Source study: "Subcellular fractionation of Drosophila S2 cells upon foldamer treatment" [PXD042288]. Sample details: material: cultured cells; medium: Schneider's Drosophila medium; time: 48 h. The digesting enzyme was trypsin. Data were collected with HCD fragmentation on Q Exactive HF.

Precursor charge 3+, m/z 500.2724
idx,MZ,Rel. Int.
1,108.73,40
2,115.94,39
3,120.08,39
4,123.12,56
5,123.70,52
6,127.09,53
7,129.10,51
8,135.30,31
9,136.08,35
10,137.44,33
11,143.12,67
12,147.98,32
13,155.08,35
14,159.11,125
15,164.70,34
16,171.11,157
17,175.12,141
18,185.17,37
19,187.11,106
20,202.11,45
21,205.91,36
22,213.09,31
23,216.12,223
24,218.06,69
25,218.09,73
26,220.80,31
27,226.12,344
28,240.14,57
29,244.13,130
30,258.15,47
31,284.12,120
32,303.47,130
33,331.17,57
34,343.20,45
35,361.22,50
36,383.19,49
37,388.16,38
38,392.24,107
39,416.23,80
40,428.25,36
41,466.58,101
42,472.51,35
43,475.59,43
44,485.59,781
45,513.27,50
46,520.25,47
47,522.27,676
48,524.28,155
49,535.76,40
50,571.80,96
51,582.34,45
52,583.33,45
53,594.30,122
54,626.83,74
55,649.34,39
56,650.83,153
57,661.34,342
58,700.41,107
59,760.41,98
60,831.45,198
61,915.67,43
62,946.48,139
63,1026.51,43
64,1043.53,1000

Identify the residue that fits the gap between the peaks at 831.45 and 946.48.
The residue mass of aspartate (D) is 115.03, which matches the gap of 115.03.

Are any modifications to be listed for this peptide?
No, none to report.

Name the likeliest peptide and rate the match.
IGSVVPDAVHYSVR (0.99)

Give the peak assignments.
- 175.12: y1
- 361.22: y3
- 524.28: y4
- 661.34: y5
- 331.17: y5++
- 760.41: y6
- 831.45: y7
- 416.23: y7++
- 946.48: y8
- 1043.53: y9
- 522.27: y9++
- 571.80: y10++
- 171.11: b2
- 258.15: b3
- 1026.51: y9-NH3
- 513.27: y9-H2O++
- 240.14: b3-H2O
- 143.12: a2
- 159.11: int(SV-CO)
- 187.11: int(SV)
- 213.09: int(PD)
- 226.12: int(GSV-H2O)
- 244.13: int(GSV)
- 284.12: int(PDA)
- 343.20: int(GSVV)
- 383.19: int(VPDA)
- 388.16: int(HYS)
- 520.25: int(PDAVH)
- 136.08: Y immonium

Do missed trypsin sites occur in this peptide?
None present.